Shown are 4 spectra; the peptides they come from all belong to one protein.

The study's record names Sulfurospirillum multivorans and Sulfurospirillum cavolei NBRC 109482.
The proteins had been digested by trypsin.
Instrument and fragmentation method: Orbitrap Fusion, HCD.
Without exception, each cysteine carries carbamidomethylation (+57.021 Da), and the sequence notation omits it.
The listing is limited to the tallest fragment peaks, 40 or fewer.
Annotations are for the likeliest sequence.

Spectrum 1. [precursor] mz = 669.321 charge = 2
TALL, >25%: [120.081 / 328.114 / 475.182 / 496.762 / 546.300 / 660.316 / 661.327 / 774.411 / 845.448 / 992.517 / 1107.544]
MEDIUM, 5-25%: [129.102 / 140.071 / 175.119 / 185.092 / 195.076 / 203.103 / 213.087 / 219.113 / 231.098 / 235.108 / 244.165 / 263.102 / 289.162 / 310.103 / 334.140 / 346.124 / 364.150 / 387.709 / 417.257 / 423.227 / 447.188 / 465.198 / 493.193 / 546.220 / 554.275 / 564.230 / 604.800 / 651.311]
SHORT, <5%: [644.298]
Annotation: 120.081 is imm. F | 175.119 is y1 | 203.103 is a2 | 213.087 is b2-H2O | 219.113 is int(FA) | 231.098 is b2 | 235.108 is int(DF-CO) | 263.102 is int(DF) | 289.162 is y2 | 328.114 is b3-H2O | 334.140 is int(DFA) | 346.124 is b3 | 364.150 is int(TDF) | 387.709 is y6 2+ | 417.257 is y3 | 423.227 is y7 2+ | 465.198 is a4 | 475.182 is b4-H2O | 493.193 is b4 | 496.762 is y8 2+ | 546.220 is b5-H2O | 546.300 is y4 | 554.275 is y9 2+ | 564.230 is b5 | 604.800 is y10 2+ | 644.298 is y5-NH3 | 660.316 is precursor-H2O 2+ | 661.327 is y5 | 774.411 is y6 | 845.448 is y7 | 992.517 is y8 | 1107.544 is y9
Peptide candidates:
  ETDFAIDEKNR | high, 99%

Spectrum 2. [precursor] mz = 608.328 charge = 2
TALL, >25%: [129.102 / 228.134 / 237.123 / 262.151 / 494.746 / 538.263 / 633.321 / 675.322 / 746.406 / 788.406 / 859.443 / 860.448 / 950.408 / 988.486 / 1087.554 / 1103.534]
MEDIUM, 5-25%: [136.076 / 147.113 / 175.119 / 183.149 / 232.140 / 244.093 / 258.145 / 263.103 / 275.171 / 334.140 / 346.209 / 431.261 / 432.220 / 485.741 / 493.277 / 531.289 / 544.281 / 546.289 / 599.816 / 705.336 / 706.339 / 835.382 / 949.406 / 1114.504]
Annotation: 175.119 is y1 | 262.151 is y2 | 485.741 is y8-H2O 2+ | 494.746 is y8 2+ | 538.263 is y4 | 544.281 is y9 2+ | 599.816 is precursor-NH3 2+ | 675.322 is y5 | 788.406 is y6 | 859.443 is y7 | 988.486 is y8 | 1087.554 is y9
Peptide candidates:
  KVEALHFESR | high, 99%

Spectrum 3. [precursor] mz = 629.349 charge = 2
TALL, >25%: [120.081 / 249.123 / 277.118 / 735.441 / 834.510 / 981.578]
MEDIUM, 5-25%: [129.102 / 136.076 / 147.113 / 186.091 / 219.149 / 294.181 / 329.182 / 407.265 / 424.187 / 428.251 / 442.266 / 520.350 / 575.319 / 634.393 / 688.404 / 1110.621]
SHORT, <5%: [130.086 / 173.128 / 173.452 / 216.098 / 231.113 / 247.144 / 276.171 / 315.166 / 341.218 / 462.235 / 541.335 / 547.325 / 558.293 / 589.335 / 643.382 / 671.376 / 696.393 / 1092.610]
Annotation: 120.081 is imm. F | 129.102 is y1-H2O | 130.086 is y1-NH3 | 147.113 is y1 | 216.098 is int(TN) | 219.149 is int(FV-CO) | 247.144 is int(FV) | 249.123 is a2 | 276.171 is y2-H2O | 277.118 is b2 | 294.181 is y2 | 315.166 is int(VTN) | 329.182 is int(TNL) | 341.218 is int(NLL) | 407.265 is y3 | 424.187 is b3 | 428.251 is int(VTNL) | 442.266 is int(TNLL) | 462.235 is int(FVTN) | 520.350 is y4 | 634.393 is y5 | 735.441 is y6 | 834.510 is y7 | 981.578 is y8 | 1092.610 is y9-H2O | 1110.621 is y9
Peptide candidates:
  FEFVTNLLFK | high, 99%

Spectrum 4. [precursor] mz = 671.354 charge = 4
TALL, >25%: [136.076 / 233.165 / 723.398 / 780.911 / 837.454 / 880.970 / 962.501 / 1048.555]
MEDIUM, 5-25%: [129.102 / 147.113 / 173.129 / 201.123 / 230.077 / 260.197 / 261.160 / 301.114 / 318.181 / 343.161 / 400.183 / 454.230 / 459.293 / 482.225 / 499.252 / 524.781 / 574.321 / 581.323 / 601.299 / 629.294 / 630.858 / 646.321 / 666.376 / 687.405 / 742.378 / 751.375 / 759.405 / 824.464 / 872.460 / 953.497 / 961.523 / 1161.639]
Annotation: 129.102 is y1-H2O | 136.076 is imm. Y | 147.113 is y1 | 173.129 is int(SL-CO) | 201.123 is int(SL) | 230.077 is int(DN) | 233.165 is a2 | 260.197 is y2 | 261.160 is b2 | 301.114 is int(DNA) | 318.181 is b3 | 343.161 is int(DNL) | 400.183 is int(DNAV) | 459.293 is y4 | 524.781 is y9 2+ | 574.321 is y5 | 581.323 is y10 2+ | 629.294 is b6-NH3 | 630.858 is y11 2+ | 646.321 is b6 | 666.376 is y12 2+ | 687.405 is y6 | 723.398 is y13 2+ | 742.378 is b7-NH3 | 759.405 is b7 | 780.911 is y14 2+ | 824.464 is y7 | 837.454 is y15 2+ | 872.460 is y16-NH3 2+ | 880.970 is y16 2+ | 953.497 is y17-H2O 2+ | 961.523 is y8 | 962.501 is y17 2+ | 1048.555 is y9 | 1161.639 is y10
Peptide candidates:
  LFGVDNLYSLDNAVLSHHLDQALK | high, 99%

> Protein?
Protein translocase subunit SecA (secA, A0AA86DZV2, Sulfurospirillum multivorans).

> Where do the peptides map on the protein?
ETDFAIDEKNR (251-261), LFGVDNLYSLDNAVLSHHLDQALK (276-299), KVEALHFESR (588-597), FEFVTNLLFK (637-646).

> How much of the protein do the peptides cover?
Of the 858 residues in the protein, the peptides cover 55, or 6%.